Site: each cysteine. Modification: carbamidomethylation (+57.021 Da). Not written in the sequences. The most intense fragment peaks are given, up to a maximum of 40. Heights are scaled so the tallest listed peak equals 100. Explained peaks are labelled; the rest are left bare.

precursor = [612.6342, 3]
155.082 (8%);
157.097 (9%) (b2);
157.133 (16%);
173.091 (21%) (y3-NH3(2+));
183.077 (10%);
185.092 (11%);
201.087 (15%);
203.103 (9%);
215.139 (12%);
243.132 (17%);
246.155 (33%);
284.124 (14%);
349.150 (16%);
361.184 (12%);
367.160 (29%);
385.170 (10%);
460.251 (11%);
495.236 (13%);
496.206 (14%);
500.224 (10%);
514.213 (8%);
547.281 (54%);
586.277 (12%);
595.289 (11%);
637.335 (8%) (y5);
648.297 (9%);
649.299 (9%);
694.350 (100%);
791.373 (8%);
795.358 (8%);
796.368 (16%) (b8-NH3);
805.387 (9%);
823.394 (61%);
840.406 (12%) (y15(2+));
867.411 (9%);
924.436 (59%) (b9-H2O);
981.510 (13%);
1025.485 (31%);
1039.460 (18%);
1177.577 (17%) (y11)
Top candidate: GVVDCKPGEASVFQQSK - low
Likely also present: EATTEFSVDAR/2 at m/z 613.28, with b2 201.09, y2 246.16, y3 361.18, y4 460.25, y5 547.28, y6 694.35, y7 823.39, y9 1025.49

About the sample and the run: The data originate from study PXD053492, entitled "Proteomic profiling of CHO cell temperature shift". The sample was prepared from Cricetulus griseus. Experimental condition: strain: CHO-K1 (monoclonal antibody producing); material: cells; medium: SFM-II; treatment: 37 °C (no shift). The digestion used trypsin. Spectra were acquired by HCD fragmentation; the instrument was Orbitrap Eclipse.